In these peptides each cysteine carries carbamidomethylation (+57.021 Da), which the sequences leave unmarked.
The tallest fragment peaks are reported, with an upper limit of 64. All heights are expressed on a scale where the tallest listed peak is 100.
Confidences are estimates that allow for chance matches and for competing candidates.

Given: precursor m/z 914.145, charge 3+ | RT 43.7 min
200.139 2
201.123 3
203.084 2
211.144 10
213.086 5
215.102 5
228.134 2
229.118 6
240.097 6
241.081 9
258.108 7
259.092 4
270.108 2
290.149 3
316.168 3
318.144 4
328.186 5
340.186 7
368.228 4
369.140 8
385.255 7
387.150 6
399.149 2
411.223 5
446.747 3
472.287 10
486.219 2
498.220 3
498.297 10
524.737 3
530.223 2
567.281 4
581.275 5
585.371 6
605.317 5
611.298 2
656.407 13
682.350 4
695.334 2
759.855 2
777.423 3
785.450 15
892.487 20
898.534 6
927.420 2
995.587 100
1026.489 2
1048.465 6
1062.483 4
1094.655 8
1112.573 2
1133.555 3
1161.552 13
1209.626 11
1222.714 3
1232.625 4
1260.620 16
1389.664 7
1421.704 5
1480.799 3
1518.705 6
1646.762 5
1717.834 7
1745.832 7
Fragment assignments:
m/z 201.123: int(LS)
m/z 211.144: int(PL)
m/z 215.102: b2
m/z 228.134: y4-NH3²⁺
m/z 229.118: int(DL)
m/z 240.097: int(EQ-H2O)
m/z 241.081: int(EE-H2O)
m/z 258.108: int(EQ)
m/z 259.092: int(EE)
m/z 328.186: b3
m/z 340.186: int(PLE)
m/z 368.228: y3-NH3
m/z 369.140: int(EEQ-H2O)
m/z 385.255: y3
m/z 387.150: int(EEQ)
m/z 411.223: int(PLEA)
m/z 472.287: y4
m/z 486.219: int(VEEQ)
m/z 498.297: y9²⁺
m/z 524.737: b9²⁺
m/z 581.275: b10²⁺
m/z 585.371: y5
m/z 656.407: y6
m/z 695.334: b12²⁺
m/z 759.855: b13²⁺
m/z 785.450: y7
m/z 898.534: y8
m/z 995.587: y9
m/z 1048.465: b9
m/z 1094.655: y10
m/z 1133.555: a10
m/z 1161.552: b10
m/z 1222.714: y11
m/z 1232.625: a11
m/z 1260.620: b11
m/z 1389.664: b12
m/z 1480.799: y13
m/z 1518.705: b13
m/z 1646.762: b14
m/z 1717.834: a15
m/z 1745.832: b15
Candidates: {"VDLYDDRGNLVEEQVPLEALSPLR": "99%"}
Modifications: none | Chemical formula: C120H194N32O41 | Monoisotopic mass: 2739.4079 Da | Intensity explained: 79% | Bonds covered: 15 of 23 | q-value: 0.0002 | Source protein: Methyl-coenzyme M reductase I subunit beta (mcrB, O27236) | Position in protein: 8-31 | Species: Methanothermobacter thermautotrophicus | Order taken from the database: V1-D2, Y4-N9, P22-R24

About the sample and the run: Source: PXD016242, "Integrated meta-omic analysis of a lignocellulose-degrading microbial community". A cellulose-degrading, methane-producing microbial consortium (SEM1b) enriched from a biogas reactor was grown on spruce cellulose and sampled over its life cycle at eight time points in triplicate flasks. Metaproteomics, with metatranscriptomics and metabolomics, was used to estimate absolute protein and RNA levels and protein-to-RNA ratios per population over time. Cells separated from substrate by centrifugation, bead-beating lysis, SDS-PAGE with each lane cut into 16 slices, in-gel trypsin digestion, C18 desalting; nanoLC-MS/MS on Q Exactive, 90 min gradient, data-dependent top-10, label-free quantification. Sample conditions: organism: SEM1b microbial consortium (Ruminiclostridium thermocellum, Coprothermobacter proteolyticus, Methanothermobacter thermautotrophicus and others); material: cells from culture; medium: spruce cellulose medium; time: 18 h. Digestion of the proteins employed trypsin. Fragmentation by HCD; spectra measured on Q Exactive.